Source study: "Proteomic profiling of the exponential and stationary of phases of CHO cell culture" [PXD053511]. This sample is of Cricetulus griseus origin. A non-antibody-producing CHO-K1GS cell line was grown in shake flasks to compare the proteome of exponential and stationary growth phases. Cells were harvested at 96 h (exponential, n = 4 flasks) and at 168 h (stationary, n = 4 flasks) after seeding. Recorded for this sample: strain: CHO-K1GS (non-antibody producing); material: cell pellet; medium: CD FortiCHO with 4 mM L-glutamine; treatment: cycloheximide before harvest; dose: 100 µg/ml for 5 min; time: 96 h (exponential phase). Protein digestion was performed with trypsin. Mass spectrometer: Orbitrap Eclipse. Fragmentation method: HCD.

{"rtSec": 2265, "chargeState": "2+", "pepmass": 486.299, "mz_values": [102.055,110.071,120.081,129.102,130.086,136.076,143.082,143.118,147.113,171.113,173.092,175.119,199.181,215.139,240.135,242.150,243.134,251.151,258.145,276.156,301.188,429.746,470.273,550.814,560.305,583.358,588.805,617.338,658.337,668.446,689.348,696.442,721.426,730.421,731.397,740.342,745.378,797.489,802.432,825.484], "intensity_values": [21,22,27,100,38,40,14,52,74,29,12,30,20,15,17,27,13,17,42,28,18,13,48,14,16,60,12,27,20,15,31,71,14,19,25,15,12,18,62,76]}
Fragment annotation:
147.113,y1
276.156,y2
470.273,b4
583.358,b5
696.442,b6
825.484,b7
129.102,y1-H2O
130.086,y1-NH3
258.145,y2-H2O
668.446,a6
797.489,a7
102.055,imm E
Putative peptide: VRVDILEK
Confidence: almost certain
Also possible: none found
Modified residues: none | Monoisotopic mass: 970.5811 Da | Bonds covered: 4 of 7 | Order not fixed by the main ion series: V1-D4